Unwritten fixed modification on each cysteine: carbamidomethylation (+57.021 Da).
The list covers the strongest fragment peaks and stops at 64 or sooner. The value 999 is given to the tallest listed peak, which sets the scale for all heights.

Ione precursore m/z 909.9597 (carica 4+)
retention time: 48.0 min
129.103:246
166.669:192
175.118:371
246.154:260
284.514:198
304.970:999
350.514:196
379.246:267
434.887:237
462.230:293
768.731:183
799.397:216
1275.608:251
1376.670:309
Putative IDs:
* KLHGLQTVSVHEASGTTAISATATGYQQSHLSEAR - 60%
* other - 40%
Measured neutral mass: 3635.810 Da
Ions assigned:
y(1)	175.118
y(2)	246.154
b(3)	379.246
y(4)	462.230
y(7)	799.397
y(11)	1275.608
y(12)	1376.670

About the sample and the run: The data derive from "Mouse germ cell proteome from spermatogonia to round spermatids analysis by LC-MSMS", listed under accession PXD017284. The biological source of the sample is Mus musculus. Recorded for this sample: material: male germ cells; fraction: fraction 4. Proteins were proteolysed with trypsin. Spectra from Q Exactive HF, fragmentation method HCD.